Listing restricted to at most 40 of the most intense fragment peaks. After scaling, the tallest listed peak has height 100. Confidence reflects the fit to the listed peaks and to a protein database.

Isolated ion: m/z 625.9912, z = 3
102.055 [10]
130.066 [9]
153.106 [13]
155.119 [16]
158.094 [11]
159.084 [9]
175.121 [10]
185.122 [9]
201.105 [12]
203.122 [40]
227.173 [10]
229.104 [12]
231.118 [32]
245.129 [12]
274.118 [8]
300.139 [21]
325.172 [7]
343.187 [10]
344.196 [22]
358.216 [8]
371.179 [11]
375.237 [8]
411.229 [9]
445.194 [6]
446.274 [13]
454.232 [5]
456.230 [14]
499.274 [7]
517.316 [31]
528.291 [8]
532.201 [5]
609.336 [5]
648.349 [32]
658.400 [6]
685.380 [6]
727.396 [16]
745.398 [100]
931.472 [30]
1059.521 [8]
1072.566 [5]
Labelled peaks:
ion	m/z
y1	175.12
y3	375.24
y4	446.27
y5	517.32
y6	648.35
y7	745.40
y9	931.47
y10	1059.52
b2	231.12
b3	344.20
y1-NH3	158.09
y2-NH3	245.13
y7-H2O	727.40
a2	203.12
internal PM-CO	201.11
internal PM	229.10
internal PMA	300.14
internal MLI	358.22
internal PMAA	371.18
imm. E	102.06
Top hit: VMLITTGTQGEPMAALSR, very high
Formula: C79H138N22O26S2
Theoretical neutral mass: 1874.9594 Da
Precursor error: -4.1 ppm
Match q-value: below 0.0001
Species: Corynebacterium glutamicum
Observed mass: 1874.952 Da
Residues the ladder does not order: V1-M2, I4-T8, G10-E11, L16-S17

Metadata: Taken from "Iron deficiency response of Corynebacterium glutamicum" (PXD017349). The sample is from Corynebacterium glutamicum ATCC 13032. Conditions of this sample: strain: ATCC 13032; genotype: wild type; material: cells; medium: glucose minimal medium; time: late exponential phase; treatment: regular iron; dose: 36 µM iron. The enzyme used for digestion was trypsin. The mass spectrometer was TripleTOF 6600.